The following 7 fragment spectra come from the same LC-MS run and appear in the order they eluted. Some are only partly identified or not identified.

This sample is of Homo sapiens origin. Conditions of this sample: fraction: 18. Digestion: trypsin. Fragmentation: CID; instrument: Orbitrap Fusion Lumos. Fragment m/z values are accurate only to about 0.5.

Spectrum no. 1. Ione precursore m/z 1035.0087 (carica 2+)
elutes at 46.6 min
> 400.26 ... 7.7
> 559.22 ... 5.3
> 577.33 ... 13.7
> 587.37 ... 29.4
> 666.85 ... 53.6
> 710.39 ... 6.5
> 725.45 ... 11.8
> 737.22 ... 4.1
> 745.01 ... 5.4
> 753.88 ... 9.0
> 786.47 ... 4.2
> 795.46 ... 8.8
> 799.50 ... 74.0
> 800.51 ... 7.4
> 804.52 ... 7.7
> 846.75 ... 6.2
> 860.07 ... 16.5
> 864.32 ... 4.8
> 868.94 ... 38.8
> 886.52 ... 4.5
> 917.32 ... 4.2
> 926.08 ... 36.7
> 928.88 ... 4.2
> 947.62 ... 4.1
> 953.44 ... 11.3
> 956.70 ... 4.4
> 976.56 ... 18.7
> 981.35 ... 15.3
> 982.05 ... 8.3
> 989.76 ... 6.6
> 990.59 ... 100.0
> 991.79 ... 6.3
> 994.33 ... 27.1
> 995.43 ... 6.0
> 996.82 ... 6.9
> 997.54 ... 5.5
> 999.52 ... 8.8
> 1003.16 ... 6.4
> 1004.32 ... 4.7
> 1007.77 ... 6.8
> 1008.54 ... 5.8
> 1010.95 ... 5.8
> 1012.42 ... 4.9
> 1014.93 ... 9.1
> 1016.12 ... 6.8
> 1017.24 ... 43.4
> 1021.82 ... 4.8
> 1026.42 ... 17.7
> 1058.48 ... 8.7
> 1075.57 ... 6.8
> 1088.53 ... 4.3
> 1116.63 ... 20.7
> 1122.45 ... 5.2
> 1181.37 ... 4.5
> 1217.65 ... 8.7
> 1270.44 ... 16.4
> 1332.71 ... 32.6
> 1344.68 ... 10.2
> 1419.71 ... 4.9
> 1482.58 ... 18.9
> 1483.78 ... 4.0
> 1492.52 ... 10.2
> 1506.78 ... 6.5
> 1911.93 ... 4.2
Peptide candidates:
  [TMT6plex]-K[TMT6plex]PDSMVTN[Deamidated]SSTENEA, secure, 99%
Calculated mass: 2068.0036 Da
Precursor mass error: -0.4 ppm
From protein: Cytoplasmic dynein 1 light intermediate chain 2 (DYNC1LI2, O43237)
Protein's organism: Homo sapiens
Order not fixed by the main ion series: P2-D3, M5-V6
Explained peaks: 990.59: b14 2+; 799.50: b3; 666.85: b8 2+; 868.94: b12 2+; 926.08: b13 2+; 1332.71: b8; 587.37: b1; 1116.63: b6; 1482.58: y14; 860.07: b12-H2O 2+; 1270.44: y12; 953.44: y9; 753.88: b10 2+; 795.46: b11-H2O 2+; 999.52: b5-H2O; 1217.65: b7; 804.52: b11 2+; 800.51: b3 iso1; 710.39: b9 2+; 1506.78: b10; 1419.71: b9; 886.52: b4; 1088.53: a6; 737.22: y7; 1483.78: y14 iso1

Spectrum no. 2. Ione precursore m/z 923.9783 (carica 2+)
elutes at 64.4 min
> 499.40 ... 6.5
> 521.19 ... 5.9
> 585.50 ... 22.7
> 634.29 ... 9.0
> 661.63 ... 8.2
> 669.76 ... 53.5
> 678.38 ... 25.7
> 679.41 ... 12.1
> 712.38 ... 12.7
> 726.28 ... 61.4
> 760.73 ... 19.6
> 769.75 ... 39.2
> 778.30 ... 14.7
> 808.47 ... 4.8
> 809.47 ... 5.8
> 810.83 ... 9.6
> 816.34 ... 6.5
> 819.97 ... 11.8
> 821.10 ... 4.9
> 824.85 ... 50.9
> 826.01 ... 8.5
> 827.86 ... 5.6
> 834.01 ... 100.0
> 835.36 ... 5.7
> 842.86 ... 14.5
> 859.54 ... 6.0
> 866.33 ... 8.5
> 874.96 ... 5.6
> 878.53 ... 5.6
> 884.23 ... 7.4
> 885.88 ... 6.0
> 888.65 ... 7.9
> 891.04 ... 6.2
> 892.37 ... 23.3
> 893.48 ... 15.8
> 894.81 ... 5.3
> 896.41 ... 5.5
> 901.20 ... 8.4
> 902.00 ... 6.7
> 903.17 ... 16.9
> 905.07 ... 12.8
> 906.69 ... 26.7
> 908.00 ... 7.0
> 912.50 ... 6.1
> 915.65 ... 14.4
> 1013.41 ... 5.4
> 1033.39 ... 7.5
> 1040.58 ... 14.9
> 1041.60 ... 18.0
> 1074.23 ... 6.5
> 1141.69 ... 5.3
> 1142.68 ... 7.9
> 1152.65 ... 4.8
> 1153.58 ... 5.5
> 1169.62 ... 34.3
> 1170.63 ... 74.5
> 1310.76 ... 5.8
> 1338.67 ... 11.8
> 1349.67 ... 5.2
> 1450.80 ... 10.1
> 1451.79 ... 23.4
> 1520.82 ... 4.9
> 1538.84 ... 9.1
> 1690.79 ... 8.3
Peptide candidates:
  [TMT6plex]-LRGPSGGGEEPALSQY, favoured, 70%
Explained peaks: 726.28: b13 2+; 669.76: b12 2+; 769.75: b14 2+; 1169.62: b10; 678.38: y6; 585.50: b10 2+; 1040.58: b9; 712.38: a5; 679.41: y6 iso1; 1450.80: b13; 1033.39: y10-NH3; 499.40: b2; 1141.69: a10; 1520.82: b14-NH3; 1152.65: b10-NH3

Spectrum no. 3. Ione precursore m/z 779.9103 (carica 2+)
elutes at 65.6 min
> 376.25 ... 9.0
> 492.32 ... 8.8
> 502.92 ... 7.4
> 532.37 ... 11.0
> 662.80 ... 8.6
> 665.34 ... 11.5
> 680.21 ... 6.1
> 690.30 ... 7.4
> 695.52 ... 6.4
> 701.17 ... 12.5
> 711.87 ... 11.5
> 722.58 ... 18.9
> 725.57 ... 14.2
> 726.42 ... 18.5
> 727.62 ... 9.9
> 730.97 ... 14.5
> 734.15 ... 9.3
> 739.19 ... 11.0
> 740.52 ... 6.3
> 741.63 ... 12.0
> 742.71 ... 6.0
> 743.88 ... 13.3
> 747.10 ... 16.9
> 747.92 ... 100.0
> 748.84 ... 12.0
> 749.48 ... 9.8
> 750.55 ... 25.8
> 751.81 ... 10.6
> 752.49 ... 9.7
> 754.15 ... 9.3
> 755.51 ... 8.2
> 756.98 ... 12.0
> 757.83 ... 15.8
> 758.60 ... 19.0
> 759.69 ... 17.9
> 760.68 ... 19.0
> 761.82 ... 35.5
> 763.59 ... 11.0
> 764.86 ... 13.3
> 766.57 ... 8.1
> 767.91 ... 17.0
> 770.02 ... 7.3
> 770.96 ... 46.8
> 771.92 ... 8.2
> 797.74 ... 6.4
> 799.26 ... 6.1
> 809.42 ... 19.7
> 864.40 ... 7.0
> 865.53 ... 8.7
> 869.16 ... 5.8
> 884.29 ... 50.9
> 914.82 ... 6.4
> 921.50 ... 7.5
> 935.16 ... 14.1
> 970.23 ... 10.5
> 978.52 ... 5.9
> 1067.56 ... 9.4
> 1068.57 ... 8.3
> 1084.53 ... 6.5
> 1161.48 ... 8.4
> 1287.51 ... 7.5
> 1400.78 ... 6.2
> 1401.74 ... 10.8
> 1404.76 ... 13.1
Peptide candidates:
  [TMT6plex]-FN[Deamidated]EENYGVK[TMT6plex], favoured, 75%
Explained peaks: 770.96: precursor-H2O 2+; 809.42: y5; 532.37: y3; 1067.56: y7; 376.25: y1; 492.32: b2; 921.50: y6-NH3; 864.40: b5; 1084.53: b7; 695.52: y4

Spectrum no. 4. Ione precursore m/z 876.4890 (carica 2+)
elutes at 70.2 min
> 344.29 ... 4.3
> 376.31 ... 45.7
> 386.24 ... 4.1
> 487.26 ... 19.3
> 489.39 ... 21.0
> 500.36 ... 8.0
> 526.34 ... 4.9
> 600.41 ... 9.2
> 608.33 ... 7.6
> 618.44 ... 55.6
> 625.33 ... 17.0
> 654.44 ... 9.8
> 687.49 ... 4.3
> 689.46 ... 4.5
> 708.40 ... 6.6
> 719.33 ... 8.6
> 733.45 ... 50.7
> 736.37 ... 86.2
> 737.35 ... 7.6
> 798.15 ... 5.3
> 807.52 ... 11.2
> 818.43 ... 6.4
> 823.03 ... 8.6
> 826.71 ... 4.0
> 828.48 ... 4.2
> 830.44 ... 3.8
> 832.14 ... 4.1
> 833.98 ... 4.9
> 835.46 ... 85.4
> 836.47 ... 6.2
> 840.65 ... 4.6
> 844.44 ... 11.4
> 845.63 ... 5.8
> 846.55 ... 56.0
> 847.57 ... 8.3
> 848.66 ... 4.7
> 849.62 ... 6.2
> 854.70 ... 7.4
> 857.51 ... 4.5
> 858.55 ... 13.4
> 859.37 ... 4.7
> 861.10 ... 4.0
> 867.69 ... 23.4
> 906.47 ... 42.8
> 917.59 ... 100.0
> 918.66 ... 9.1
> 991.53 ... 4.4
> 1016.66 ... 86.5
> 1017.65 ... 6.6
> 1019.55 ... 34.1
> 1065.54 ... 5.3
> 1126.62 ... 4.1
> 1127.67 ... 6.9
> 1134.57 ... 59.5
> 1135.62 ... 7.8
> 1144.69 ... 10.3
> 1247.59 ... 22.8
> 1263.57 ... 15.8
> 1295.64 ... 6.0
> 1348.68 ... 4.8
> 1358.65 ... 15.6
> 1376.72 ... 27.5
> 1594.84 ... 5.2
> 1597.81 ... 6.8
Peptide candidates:
  [TMT6plex]-RAC[Trioxidation]QVALDEIK[TMT6plex], probable, 85%
Calculated mass: 1750.9653 Da
Precursor mass error: -1.1 ppm
From protein: Brefeldin A-inhibited guanine nucleotide-exchange protein 2 (ARFGEF2, Q9Y6D5)
Protein's organism: Homo sapiens
Order not fixed by the main ion series: none
Explained peaks: 917.59: y6; 1016.66: y7; 736.37: b4; 835.46: b5; 1134.57: b8; 846.55: y5; 618.44: y3; 733.45: y4; 376.31: y1; 906.47: b6; 1019.55: b7; 1376.72: b10; 867.69: precursor-H2O 2+; 489.39: y2; 1263.57: b9; 1358.65: b10-H2O; 807.52: a5; 1144.69: y8; 600.41: y3-H2O; 918.66: y6 iso1; 719.33: b4-NH3; 847.57: y5 iso1; 1135.62: b8 iso1; 608.33: b3; 737.35: b4 iso1; 1127.67: y8-NH3; 708.40: a4; 1017.65: y7 iso1; 818.43: b5-NH3; 836.47: b5 iso1; 1295.64: y9; 991.53: a7; 828.48: y5-H2O; 386.24: b1; 1126.62: y8-H2O

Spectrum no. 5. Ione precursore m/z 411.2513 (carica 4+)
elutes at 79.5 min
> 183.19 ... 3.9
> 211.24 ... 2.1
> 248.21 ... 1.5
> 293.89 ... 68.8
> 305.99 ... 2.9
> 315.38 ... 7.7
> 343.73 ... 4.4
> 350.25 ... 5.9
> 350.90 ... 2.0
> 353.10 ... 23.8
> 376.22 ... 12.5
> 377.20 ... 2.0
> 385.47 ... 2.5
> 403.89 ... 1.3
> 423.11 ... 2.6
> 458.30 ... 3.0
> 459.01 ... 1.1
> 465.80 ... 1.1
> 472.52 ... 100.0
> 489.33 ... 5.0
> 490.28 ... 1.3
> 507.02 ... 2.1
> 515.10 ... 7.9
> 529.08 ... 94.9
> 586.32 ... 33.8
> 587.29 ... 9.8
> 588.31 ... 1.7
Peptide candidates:
  [TMT6plex]-GAVELEN[Deamidated]LPLK[TMT6plex], probable, 90%
Calculated mass: 1640.9755 Da
Precursor mass error: +0.4 ppm
From protein: Intermembrane lipid transfer protein VPS13D (VPS13D, Q5THJ4)
Protein's organism: Homo sapiens
Order not fixed by the main ion series: G1-P9
Explained peaks: 472.52: y6 2+ or b7 2+; 529.08: y7 2+ or b8 2+; 293.89: y3 2+ or b4 2+; 586.32: y3 or b4; 376.22: y1; 489.33: y2; 377.20: y1 iso1; 490.28: y2 iso1

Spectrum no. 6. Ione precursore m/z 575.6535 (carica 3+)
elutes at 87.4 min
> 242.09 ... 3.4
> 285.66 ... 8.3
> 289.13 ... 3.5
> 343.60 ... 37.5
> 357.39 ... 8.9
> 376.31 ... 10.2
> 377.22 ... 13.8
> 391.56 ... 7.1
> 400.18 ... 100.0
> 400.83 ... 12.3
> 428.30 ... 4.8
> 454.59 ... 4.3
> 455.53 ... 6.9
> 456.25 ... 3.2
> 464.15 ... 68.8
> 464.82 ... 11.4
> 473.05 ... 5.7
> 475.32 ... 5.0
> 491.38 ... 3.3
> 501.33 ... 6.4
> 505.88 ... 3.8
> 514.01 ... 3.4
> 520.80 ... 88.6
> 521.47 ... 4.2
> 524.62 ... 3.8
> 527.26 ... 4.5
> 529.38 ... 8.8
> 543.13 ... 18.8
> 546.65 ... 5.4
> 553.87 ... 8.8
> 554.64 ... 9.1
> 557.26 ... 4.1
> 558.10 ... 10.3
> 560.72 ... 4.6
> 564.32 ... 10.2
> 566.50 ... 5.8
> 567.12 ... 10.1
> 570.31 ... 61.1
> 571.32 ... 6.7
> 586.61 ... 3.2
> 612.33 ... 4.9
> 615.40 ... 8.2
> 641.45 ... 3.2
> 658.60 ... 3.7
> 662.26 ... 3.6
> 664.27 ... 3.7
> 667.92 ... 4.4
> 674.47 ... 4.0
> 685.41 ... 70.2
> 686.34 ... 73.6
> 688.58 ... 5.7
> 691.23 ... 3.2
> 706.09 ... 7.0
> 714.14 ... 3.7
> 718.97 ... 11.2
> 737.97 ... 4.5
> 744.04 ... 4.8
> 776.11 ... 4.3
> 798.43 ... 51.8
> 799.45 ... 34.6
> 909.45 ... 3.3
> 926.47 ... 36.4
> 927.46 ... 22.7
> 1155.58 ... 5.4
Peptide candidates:
  [TMT6plex]-N[Deamidated]GVNALQLDPALNR, probable, 85%
  [TMT6plex]-NGVN[Deamidated]ALQLDPALNR, outside chance, 15%
These differ only in where the modification sits.
Calculated mass: 1723.9420 Da
Precursor mass error: -1.9 ppm
From protein: WD repeat-containing protein 48 (WDR48, Q8TAF3)
Protein's organism: Homo sapiens
Order not fixed by the main ion series: N1-V3, P10-L12, N13-R14
Explained peaks, taking the likeliest candidate: 400.18: y7 2+; 686.34: b5; 685.41: y6; 464.15: b7 2+ or y8 2+; 570.31: y5; 798.43: y7; 343.60: y6 2+ or b5 2+; 926.47: y8; 718.97: b12 2+; 285.66: y5 2+; 615.40: b4; 571.32: y5 iso1; 501.33: b3; 1155.58: b9; 289.13: y2; 456.25: y4-NH3

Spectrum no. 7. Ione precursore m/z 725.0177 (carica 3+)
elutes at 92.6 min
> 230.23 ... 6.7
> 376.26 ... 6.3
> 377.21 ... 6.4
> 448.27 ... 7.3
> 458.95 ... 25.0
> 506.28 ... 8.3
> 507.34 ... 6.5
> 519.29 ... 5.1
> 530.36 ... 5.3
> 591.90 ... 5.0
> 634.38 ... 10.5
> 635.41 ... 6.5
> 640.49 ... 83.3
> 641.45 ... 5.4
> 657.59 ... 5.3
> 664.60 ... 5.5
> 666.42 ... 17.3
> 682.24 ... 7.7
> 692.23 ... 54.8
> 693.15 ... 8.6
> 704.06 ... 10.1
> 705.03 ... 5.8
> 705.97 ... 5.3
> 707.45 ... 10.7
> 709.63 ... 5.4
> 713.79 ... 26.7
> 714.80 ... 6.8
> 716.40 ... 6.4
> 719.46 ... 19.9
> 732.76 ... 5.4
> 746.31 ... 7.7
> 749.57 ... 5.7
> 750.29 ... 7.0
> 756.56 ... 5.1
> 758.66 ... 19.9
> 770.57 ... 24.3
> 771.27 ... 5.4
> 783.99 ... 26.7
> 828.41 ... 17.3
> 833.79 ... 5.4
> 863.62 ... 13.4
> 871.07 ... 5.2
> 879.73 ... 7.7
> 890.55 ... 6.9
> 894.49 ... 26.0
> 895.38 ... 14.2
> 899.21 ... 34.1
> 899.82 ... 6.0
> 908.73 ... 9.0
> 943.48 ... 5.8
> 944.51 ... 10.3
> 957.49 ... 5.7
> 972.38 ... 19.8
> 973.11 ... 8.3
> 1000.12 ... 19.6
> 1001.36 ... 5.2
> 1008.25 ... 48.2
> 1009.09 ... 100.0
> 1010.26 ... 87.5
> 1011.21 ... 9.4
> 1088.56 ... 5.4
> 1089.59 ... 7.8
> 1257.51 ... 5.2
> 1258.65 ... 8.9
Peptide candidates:
  [TMT6plex]-FAAYFQQGDMESNGK[TMT6plex], carrying a sodium ion in place of a proton (+21.982 Da) at an undetermined site, uncertain, 40%
Explained peaks: 899.21: y14 2+; 458.95: y6 2+; 770.57: b11 2+; 719.46: precursor-H2O 3+; 863.62: y13 2+; 634.38: y4; 746.31: y11 2+; 682.24: b4; 448.27: b2; 377.21: b1; 376.26: y1; 957.49: b6; 1088.56: y8; 530.36: y3-NH3; 871.07: b13 2+; 1257.51: b9; 519.29: b3